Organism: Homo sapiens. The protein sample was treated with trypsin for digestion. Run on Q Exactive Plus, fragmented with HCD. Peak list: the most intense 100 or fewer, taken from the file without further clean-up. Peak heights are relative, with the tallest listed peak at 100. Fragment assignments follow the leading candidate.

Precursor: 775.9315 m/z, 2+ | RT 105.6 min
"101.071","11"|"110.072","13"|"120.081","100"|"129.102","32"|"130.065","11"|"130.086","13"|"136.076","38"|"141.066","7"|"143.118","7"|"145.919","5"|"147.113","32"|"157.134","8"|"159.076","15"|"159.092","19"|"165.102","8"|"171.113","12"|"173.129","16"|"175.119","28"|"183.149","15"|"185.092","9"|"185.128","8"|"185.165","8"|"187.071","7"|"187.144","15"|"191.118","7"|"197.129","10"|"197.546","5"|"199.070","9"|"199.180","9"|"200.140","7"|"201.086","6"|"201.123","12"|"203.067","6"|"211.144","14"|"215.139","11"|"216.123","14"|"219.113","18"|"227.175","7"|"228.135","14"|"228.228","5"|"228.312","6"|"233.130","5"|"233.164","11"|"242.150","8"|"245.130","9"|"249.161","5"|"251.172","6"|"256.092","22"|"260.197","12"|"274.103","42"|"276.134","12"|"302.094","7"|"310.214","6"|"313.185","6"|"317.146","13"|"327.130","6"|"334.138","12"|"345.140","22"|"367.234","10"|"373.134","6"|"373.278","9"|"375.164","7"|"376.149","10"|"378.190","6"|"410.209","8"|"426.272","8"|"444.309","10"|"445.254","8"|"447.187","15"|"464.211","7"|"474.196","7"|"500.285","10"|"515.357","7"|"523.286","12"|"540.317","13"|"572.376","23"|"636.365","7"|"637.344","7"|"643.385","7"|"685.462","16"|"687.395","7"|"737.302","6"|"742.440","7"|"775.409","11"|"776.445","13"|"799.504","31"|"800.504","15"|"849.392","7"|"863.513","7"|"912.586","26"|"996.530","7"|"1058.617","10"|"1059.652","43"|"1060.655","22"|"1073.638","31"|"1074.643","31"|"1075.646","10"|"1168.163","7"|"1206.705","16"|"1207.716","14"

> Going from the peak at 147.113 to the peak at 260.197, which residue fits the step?
Subtraction gives 113.084, which matches the residue mass of leucine or isoleucine (L/I) (113.084).

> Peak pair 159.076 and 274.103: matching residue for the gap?
They sit 115.027 apart, and that matches aspartate (D) (residue mass 115.027).

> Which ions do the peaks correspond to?
* 120.081 = Imm-F
* 129.102 = y1-H2O
* 130.086 = y1-NH3
* 141.066 = b2-H2O
* 147.113 = y1
* 159.076 = b2
* 242.150 = internal-LGA
* 256.092 = b3-H2O
* 260.197 = y2
* 274.103 = b3
* 313.185 = internal-LGAA
* 317.146 = a4
* 327.130 = b4-H2O
* 334.138 = internal-DAF
* 345.140 = b4
* 373.278 = y3
* 474.196 = b5-H2O
* 515.357 = y5
* 572.376 = y6
* 685.462 = y7
* 799.504 = y8
* 800.504 = y8 13C
* 912.586 = y9
* 1059.652 = y10
* 1060.655 = y10 13C

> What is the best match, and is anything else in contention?
ASDAFFLNLGAALLK
Certainty: confident
Could also be: -

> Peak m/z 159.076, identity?
The ion b2 gives the peak at m/z 159.076; it corresponds to the first 2 residues (AS), charge 1+.

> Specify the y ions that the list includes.
y1, y2, y3, y5, y6, y7, y8, y9 and y10.

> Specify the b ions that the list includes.
b2, b3 and b4.

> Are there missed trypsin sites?
Zero missed sites.